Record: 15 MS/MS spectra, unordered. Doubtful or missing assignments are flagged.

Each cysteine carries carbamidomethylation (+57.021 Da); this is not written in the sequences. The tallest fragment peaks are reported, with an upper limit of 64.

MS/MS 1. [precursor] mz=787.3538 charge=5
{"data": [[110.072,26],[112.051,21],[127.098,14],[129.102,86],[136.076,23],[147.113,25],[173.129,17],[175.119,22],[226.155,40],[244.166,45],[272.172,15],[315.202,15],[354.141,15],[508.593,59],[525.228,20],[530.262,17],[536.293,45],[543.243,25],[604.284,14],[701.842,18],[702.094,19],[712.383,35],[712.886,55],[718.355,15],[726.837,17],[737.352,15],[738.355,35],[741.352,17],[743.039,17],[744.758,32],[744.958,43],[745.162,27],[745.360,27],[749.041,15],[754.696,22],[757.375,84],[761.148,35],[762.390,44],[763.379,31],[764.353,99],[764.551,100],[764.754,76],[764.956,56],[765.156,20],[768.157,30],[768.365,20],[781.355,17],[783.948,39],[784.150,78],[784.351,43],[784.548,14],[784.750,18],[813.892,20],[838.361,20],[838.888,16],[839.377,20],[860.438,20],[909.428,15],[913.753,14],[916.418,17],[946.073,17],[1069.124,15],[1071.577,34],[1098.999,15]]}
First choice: none found

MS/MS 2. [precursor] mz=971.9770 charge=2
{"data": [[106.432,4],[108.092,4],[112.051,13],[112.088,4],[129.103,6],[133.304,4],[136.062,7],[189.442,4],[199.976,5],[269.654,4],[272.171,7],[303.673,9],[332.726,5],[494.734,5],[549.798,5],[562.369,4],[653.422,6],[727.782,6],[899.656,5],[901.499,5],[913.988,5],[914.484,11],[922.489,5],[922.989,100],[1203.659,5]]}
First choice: none found

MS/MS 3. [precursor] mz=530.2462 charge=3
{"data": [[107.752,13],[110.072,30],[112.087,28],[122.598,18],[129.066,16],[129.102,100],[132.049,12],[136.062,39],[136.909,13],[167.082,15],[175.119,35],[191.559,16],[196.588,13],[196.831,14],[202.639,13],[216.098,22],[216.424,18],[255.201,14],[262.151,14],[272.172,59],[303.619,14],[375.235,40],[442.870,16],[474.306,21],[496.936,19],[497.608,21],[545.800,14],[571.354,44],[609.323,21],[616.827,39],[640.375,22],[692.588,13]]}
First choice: no confident match

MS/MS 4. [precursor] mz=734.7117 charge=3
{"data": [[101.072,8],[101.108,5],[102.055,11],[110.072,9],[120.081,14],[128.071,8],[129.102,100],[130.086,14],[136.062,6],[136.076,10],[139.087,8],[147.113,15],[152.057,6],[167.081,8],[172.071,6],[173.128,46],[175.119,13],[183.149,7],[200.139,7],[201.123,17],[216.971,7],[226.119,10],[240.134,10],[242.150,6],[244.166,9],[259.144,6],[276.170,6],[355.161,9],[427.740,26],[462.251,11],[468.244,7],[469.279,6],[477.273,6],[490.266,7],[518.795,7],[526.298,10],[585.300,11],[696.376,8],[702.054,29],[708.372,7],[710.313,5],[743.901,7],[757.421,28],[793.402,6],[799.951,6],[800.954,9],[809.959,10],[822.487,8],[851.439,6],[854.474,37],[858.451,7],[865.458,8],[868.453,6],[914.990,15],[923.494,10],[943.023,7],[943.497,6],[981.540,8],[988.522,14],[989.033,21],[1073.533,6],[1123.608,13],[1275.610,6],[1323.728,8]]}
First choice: KFVDKYSISLS(ph)PPEQQKK (prob. 0.99)
Modified residues: phosphorylation on S11
Calculated monoisotopic mass: 2201.1133 Da
Precursor mass error: -0.0 ppm
Share of listed intensity explained: 68%
Taxon: Homo sapiens
Order not shown by the fragments: K1-F2, V3-D4, K5-S7, S9-S11, P13-K17
Assigned peaks: 101.07 [imm(Q)] | 101.11 [a1] | 102.06 [imm(E)] | 120.08 [imm(F)] | 129.10 [y1-H2O] | 130.09 [y1-NH3] | 136.08 [imm(Y)] | 147.11 [y1] | 173.13 [int(SI-CO)] | 201.12 [int(SI)] | 259.14 [b2-NH3] | 276.17 [b2] | 355.16 [int(PEQ)] | 427.74 [y7++] | 462.25 [y8-H3PO4++] | 490.27 [b4] | 518.80 [y9-H3PO4++] | 702.05 [precursor-H3PO4+++] | 708.37 [int(PPEQQK)] | 743.90 [y13-H3PO4++] | 757.42 [y6] | 854.47 [y7] | 865.46 [y15-H3PO4++] | 868.45 [b7] | 914.99 [y16-H3PO4++] | 923.49 [y8-H3PO4] | 981.54 [b8] | 988.52 [y17-H3PO4++] | 989.03 [y17-H3PO4++ isotope] | 1123.61 [y10-H3PO4] | 1323.73 [y12-H3PO4]

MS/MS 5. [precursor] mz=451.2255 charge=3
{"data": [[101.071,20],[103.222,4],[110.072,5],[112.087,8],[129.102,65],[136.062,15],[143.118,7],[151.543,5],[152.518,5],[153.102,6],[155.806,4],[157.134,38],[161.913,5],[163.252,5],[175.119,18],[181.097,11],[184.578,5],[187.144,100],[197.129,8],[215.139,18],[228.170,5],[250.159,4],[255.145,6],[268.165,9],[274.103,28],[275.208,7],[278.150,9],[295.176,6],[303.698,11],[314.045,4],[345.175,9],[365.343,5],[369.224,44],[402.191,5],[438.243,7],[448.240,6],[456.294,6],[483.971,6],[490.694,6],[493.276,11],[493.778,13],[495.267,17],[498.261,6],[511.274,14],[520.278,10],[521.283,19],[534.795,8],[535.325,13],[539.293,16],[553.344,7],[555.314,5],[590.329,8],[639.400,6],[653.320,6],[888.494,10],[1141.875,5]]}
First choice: no reliable match

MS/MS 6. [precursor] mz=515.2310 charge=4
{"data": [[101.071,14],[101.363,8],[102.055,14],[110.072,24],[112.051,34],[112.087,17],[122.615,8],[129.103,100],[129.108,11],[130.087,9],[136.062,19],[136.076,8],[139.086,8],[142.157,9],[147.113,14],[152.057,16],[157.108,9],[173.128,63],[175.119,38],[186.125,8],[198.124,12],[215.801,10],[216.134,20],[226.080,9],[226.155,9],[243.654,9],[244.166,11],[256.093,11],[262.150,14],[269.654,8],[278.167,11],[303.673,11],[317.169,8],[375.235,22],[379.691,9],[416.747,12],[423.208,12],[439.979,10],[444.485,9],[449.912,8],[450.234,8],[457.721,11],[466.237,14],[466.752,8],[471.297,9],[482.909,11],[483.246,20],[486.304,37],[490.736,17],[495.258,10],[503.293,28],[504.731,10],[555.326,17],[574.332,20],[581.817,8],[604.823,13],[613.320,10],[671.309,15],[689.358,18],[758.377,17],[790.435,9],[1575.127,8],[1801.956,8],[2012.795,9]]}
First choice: unknown

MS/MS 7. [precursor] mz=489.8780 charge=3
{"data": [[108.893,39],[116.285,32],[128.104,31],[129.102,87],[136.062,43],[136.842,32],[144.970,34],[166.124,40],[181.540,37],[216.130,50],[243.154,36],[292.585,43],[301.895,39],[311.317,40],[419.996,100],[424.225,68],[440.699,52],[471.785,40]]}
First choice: none found

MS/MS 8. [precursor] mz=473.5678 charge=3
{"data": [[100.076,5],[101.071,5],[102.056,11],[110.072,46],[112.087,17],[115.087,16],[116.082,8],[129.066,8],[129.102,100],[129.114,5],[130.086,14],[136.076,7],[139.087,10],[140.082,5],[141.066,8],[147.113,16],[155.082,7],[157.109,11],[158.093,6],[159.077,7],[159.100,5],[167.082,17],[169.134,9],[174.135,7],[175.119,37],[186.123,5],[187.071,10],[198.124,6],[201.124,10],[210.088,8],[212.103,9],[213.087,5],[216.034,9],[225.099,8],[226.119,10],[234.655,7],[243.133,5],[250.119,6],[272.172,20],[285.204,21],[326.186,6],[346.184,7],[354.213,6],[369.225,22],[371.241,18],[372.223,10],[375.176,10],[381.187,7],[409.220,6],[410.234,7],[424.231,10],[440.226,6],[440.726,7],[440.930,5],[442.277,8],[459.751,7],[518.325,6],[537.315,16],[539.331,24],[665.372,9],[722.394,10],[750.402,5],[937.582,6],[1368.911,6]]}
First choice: no confident match

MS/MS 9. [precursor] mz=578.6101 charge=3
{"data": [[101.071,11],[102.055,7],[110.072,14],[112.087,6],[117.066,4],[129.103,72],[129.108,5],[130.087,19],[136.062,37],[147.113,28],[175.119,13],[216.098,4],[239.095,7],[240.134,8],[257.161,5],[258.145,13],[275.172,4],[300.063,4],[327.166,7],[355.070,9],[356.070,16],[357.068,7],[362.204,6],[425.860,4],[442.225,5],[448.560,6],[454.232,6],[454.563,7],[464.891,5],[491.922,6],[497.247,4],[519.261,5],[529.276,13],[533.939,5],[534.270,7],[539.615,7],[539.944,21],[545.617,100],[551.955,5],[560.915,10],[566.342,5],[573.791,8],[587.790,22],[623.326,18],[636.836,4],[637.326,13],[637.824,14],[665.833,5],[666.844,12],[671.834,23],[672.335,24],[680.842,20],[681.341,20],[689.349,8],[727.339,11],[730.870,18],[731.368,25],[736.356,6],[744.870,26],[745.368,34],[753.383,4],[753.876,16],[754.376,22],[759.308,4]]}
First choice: none found

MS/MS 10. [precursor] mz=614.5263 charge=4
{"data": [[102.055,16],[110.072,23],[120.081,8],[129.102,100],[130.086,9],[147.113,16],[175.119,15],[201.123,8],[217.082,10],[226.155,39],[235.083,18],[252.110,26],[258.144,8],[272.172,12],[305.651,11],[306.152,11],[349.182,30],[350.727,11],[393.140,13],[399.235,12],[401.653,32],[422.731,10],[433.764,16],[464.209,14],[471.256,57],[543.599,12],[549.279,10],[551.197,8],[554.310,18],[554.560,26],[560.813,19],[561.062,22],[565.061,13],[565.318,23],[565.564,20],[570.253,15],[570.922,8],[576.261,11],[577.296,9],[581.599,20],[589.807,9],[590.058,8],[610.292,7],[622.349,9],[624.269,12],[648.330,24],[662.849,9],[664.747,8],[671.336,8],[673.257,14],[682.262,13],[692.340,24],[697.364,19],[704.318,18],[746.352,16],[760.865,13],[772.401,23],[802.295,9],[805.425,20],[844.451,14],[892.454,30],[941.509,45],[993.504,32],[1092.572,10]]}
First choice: no reliable match

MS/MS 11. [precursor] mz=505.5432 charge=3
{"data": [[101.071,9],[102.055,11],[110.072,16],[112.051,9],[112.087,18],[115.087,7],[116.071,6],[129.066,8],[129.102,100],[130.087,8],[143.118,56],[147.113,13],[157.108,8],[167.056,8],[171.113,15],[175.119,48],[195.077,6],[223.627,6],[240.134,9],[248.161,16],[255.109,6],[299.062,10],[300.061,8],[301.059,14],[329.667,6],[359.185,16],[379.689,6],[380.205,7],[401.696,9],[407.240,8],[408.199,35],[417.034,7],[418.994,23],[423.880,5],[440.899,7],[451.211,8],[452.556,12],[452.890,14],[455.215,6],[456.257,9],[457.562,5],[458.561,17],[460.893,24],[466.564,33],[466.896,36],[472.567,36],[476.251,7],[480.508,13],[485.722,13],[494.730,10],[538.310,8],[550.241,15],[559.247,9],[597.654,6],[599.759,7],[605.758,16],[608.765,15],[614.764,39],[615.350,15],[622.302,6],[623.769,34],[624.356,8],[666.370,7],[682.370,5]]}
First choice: AVEESS(ph)DEERQR (prob. 0.80); else AVEES(ph)SDEERQR (prob. 0.20)
Same sequence; the site is what is uncertain.
Taxon: Homo sapiens
Assigned peaks (first sequence): 101.07 [imm(Q)] | 102.06 [imm(E)] | 112.09 [imm(R-NH3)] | 143.12 [a2] | 157.11 [y1-H2O] | 171.11 [b2] | 175.12 [y1] | 359.19 [y5++] | 408.20 [y6-NH3++] | 451.21 [y7-H3PO4++] | 494.73 [y8-H3PO4++] | 559.25 [y9-H3PO4++] | 623.77 [y10-H3PO4++]

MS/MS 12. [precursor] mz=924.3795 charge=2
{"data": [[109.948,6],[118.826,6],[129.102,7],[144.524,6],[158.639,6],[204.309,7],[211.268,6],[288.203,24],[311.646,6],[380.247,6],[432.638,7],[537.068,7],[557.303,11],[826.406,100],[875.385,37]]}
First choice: not identified

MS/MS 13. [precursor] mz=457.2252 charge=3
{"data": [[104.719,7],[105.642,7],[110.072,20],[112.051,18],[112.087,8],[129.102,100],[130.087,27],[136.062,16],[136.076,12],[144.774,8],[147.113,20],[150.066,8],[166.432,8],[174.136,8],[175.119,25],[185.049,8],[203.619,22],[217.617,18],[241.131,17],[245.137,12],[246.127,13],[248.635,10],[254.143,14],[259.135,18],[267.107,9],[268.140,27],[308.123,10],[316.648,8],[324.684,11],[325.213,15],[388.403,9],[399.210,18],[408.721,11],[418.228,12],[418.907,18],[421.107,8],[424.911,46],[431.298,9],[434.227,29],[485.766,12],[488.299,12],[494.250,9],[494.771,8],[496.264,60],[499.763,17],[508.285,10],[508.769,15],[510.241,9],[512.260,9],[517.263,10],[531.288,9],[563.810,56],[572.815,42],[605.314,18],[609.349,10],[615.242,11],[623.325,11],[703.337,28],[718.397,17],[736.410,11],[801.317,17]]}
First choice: unidentified

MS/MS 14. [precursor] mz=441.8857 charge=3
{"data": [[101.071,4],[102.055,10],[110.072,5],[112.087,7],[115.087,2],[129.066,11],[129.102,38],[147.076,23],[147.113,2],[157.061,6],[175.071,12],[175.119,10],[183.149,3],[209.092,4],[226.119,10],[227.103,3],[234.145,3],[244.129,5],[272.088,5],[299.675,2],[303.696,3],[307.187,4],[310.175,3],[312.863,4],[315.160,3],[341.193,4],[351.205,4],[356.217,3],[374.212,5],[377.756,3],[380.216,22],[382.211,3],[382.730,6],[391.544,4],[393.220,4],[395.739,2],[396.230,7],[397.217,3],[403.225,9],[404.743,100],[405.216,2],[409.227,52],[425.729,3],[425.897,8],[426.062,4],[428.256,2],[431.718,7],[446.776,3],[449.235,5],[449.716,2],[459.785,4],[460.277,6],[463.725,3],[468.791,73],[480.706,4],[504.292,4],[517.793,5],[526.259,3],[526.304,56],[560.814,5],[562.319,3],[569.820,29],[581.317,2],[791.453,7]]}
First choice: SSDKPIRTPS(ph)R (prob. 0.50); else SSDKPIRT(ph)PSR (prob. 0.45)
Same sequence; the site is what is uncertain.
Taxon: Homo sapiens
Assigned peaks (first sequence): 112.09 [imm(R-NH3)] | 147.08 [a2] | 157.06 [b2-H2O] | 175.07 [b2] | 175.12 [y1] | 244.13 [int(DK)] | 272.09 [b3-H2O] | 299.68 [y5-H3PO4++] | 341.19 [y3-H3PO4] | 356.22 [y6-H3PO4++] | 404.74 [y7-H3PO4++] | 405.22 [y6++] | 409.23 [precursor-H3PO4+++] | 468.79 [y8-H3PO4++] | 517.79 [y8++] | 526.30 [y9-H3PO4++] | 569.82 [y10-H3PO4++]

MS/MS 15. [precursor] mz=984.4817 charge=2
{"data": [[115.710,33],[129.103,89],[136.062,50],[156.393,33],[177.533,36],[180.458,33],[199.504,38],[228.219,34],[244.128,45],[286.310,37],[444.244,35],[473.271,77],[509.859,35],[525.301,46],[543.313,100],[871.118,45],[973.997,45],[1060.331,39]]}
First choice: none found

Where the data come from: The sample was taken from Homo sapiens. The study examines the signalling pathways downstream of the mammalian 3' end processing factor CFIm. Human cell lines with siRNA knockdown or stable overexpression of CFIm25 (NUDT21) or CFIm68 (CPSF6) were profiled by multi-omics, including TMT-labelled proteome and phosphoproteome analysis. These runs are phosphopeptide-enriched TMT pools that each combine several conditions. Spectra from Q Exactive HF.